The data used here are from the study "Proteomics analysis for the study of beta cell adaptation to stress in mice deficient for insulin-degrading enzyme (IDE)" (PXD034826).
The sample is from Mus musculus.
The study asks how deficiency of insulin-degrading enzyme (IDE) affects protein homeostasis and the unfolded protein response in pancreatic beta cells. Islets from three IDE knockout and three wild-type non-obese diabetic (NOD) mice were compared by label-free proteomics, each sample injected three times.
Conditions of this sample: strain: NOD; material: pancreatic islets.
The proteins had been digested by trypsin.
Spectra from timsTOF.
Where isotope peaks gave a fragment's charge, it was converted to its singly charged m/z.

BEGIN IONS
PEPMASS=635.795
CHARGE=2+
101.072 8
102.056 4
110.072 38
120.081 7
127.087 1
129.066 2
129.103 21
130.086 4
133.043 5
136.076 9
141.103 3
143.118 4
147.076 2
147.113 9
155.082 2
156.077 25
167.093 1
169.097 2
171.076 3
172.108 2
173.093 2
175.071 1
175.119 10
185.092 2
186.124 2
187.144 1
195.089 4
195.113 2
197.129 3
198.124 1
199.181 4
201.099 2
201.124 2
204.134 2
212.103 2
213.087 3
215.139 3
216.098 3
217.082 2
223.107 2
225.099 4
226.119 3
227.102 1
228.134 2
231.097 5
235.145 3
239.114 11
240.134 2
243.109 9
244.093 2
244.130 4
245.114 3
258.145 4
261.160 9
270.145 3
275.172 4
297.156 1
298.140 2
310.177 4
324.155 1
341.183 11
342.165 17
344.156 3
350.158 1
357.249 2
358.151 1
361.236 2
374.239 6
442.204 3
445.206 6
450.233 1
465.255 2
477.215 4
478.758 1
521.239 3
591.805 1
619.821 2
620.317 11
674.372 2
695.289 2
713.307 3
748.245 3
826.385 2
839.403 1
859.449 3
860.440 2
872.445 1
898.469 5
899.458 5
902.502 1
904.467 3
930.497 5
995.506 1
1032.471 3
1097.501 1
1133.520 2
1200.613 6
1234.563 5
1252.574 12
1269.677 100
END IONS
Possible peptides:
1. HTC(cam)GGSLITTSH, probability 99%
Chemical formula: C51H83N17O19S; Monoisotopic mass: 1269.5772 Da; Intensity explained: 23%; Backbone bonds with an ion: 8 of 11; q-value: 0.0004; Source protein: Chymotrypsin-C (Ctrc, Q3SYP2); Specificity: one end was not made by the enzyme; Order not shown by the fragments: G4-L7
Assigned peaks: {"156.077": "y1", "243.109": "y2", "344.156": "y3", "445.206": "y4", "872.445": "y9", "1032.471": "y10", "1133.520": "y11", "239.114": "b2", "713.307": "b7", "826.385": "b8", "225.099": "y2-H2O", "695.289": "b7-H2O", "1097.501": "b11-H2O", "240.134": "GSL-H2O internal", "258.145": "GSL internal", "110.072": "imm(H)", "133.043": "imm(C(cam))"}